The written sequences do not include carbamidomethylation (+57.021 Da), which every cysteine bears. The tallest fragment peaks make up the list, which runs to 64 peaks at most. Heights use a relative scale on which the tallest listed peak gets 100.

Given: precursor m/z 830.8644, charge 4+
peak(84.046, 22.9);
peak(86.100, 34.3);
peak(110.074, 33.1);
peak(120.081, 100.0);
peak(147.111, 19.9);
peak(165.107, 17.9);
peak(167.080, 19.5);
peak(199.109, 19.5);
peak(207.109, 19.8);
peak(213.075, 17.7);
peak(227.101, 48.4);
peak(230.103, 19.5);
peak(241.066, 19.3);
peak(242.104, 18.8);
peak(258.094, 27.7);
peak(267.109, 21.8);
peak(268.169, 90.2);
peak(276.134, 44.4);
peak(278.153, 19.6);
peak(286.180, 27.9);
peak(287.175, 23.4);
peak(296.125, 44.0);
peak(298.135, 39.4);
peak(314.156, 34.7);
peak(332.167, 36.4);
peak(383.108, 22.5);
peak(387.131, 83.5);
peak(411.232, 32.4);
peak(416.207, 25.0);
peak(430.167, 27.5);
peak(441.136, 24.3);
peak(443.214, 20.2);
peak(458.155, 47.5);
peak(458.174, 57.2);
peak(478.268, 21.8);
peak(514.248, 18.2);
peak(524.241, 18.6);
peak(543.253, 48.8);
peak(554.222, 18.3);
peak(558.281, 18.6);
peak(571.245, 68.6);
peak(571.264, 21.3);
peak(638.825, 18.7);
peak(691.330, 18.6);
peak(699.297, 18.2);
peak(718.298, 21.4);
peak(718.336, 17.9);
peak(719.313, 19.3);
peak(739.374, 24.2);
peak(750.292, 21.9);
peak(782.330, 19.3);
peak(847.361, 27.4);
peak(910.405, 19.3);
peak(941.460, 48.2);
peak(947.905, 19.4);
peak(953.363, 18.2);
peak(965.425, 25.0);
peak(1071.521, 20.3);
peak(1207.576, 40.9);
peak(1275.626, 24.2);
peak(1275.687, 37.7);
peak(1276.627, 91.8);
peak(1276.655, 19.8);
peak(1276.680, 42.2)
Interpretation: CPEALFQPCFLGM[Oxidation]ESCGIHETTFNSIMK
Confidence: 90%
Could also be: none
Modifications: oxidation on M13
Molecular formula: C143H218N36O45S5
Monoisotopic mass: 3319.4480 Da
Mass error: -5.9 ppm
Explained intensity: 27%
Cleavages seen: 11 of 27
Assignments: 120.081 F immonium, 387.131 b3+, 458.174 b4+, 941.460 y8+, 1207.576 y10+, 110.074 H immonium, 258.094 b2+, 739.374 y6+, 84.046 E-H2O immonium, 478.268 y4+, 571.264 b5+, 147.111 y1+, 278.153 y2+, 718.336 b6+

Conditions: Sample: Homo sapiens. Peptides were generated by digestion with trypsin. Recorded on TripleTOF 5600.